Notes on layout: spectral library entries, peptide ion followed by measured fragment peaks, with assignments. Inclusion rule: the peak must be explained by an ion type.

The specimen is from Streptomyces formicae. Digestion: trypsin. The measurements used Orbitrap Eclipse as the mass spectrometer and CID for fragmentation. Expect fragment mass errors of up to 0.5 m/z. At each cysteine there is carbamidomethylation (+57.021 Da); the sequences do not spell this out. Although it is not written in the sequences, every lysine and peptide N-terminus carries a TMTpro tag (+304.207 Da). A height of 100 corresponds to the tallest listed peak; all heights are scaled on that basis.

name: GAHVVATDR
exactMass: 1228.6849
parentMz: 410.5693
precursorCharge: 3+
mz_values: [661.41, 660.33, 571.25, 570.34, 561.26, 528.27, 463.13, 462.20, 434.25, 433.18, 420.20, 392.24, 391.19, 384.73, 335.19, 330.63, 285.65, 175.09]
intensity_values: [5.7, 18.4, 4.5, 24.0, 67.9, 14.2, 5.8, 36.4, 2.4, 16.7, 4.0, 3.3, 9.7, 29.0, 69.2, 3.2, 100.0, 6.9]
label: ["y6 M+1", "y6", "b3 M+1", "b3", "y5", "b8++", "y4 M+1", "y4", "b2 M+1", "b2", "b6++", "y3 M+1", "y3", "b5++", "b4++", "y6++", "b3++", "y1"]
Chance of being right: 99%

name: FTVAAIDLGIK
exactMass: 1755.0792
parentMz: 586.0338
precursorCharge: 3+
mz_values: [1022.59, 908.67, 907.59, 849.52, 794.47, 723.47, 652.41, 622.43, 621.44, 603.42, 596.86, 568.30, 565.41, 564.43, 511.81, 454.33, 451.35, 397.77]
intensity_values: [5.6, 1.7, 2.5, 2.8, 6.3, 2.5, 2.8, 14.6, 33.1, 3.2, 40.0, 32.8, 9.2, 27.5, 13.2, 21.2, 100.0, 11.1]
label: ["b7", "b6 M+1", "b6", "y5", "b5", "b4", "b3", "y3 M+1", "y3", "y3-H2O", "b9++", "b8++", "y2 M+1", "y2", "b7++", "b6++", "y1", "b5++"]
Chance of being right: 99%

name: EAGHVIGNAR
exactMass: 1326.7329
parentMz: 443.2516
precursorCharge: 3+
mz_values: [700.37, 699.42, 630.39, 629.36, 563.27, 562.37, 531.25, 530.28, 434.29, 418.27, 417.25, 399.74, 383.66, 350.15]
intensity_values: [1.0, 6.8, 5.7, 27.0, 1.9, 13.1, 12.8, 67.0, 6.8, 3.7, 24.1, 59.2, 6.4, 100.0]
label: ["b4 M+1", "b4", "y6 M+1", "y6", "b3 M+1", "b3", "y5 M+1", "y5", "b1", "y4 M+1", "y4", "b5++", "y7++", "b4++"]
Chance of being right: 99%

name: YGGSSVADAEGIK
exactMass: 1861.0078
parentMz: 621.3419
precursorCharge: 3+
mz_values: [1298.70, 1084.60, 1041.51, 855.43, 706.41, 649.81, 612.35, 603.41, 564.39, 556.81, 469.28, 468.31, 452.37, 451.33]
intensity_values: [4.3, 9.6, 2.9, 4.5, 76.2, 39.4, 9.3, 7.8, 11.3, 21.5, 2.5, 6.7, 12.6, 100.0]
label: ["b11", "a9", "b8", "b6", "b12++", "b11++", "b10-H2O++", "y3-H2O", "y2", "b9++", "b1 M+1", "b1", "y1 M+1", "y1"]
Chance of being right: 99%

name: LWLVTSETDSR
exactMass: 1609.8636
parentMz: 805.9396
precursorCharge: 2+
mz_values: [1437.67, 1436.76, 1350.77, 1349.72, 1331.69, 1234.66, 1194.49, 1193.56, 1133.65, 1115.62, 1008.46, 1007.46, 986.62, 917.55, 895.41, 894.43, 816.48, 796.88, 795.35, 777.24, 717.43, 694.35, 605.29, 604.36, 478.22, 418.30, 262.12]
intensity_values: [2.6, 2.5, 14.4, 100.0, 3.3, 3.3, 15.5, 72.6, 14.7, 5.7, 5.5, 21.7, 2.5, 10.2, 3.4, 29.7, 20.0, 27.2, 18.5, 2.5, 29.8, 8.1, 2.5, 20.7, 6.9, 32.2, 27.3]
label: ["b10 M+1", "b10", "b9 M+1", "b9", "b9-H2O", "b8", "y10 M+1", "y10", "b7", "b7-H2O", "y9 M+1", "y9", "b6-H2O", "b5", "y8 M+1", "y8", "b4", "parent-H2O++", "y7", "y7-H2O", "b3", "y6", "b2 M+1", "b2", "y4", "b1", "y2"]
Chance of being right: 99%